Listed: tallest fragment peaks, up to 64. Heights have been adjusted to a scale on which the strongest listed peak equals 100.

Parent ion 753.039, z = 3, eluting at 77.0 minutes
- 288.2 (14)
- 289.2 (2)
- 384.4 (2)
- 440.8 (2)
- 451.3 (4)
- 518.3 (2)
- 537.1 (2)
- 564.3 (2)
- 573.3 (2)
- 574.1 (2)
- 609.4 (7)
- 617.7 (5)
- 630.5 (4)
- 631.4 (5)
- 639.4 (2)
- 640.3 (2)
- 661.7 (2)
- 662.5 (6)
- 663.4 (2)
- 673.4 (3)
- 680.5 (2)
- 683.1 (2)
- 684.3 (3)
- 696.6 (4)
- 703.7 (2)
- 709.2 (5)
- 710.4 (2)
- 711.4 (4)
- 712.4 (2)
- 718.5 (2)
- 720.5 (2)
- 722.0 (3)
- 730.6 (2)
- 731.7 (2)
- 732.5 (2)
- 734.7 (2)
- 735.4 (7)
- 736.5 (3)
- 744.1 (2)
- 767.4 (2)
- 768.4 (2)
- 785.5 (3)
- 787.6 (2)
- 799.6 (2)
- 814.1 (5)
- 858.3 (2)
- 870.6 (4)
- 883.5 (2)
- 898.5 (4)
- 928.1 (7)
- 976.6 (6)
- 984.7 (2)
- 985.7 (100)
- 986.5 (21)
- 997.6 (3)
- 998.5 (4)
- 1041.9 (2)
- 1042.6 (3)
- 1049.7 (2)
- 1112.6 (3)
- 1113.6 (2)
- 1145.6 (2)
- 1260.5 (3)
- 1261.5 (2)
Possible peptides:
* [TMTpro]-SYETLVDFDN[Deamidated]HLDDIR (confidence 0.98)
PTMs: a TMTpro tag on the N-terminus and deamidation on N10
Chemical formula: C93[13C]7H150N22[15N]2O35
Calculated mass: 2256.0871 Da
Matched intensity: 53%
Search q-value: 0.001
Observed mass: 2256.095 Da
Order not shown by the fragments: S1-E3, I15-R16
Ion assignments:
288.2: y(2)+
518.3: y(4)+
573.3: y(9)++
631.4: y(5)+
684.3: b(3)+
768.4: y(6)+
785.5: b(4)+
814.1: b(11)++
883.5: y(7)+
898.5: b(5)+
928.1: b(13)++
985.7: b(14)++
997.6: b(6)+
998.5: y(8)+
1112.6: b(7)+
1113.6: b(7)+ iso1
1145.6: y(9)+
1260.5: y(10)+
1261.5: y(10)+ iso1

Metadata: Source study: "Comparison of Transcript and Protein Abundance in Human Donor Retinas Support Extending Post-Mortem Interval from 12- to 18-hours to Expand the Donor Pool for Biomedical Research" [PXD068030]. organism=Homo sapiens. The sample: material: retina (macular punch inferior to fovea); mixed in multiplex: post-mortem interval 12 h and 18 h, 7 donors; fraction: high pH fraction 20% acetonitrile. Digestion was done with trypsin. Setup: Orbitrap Eclipse, CID. Fragment m/z values are accurate only to about 0.5.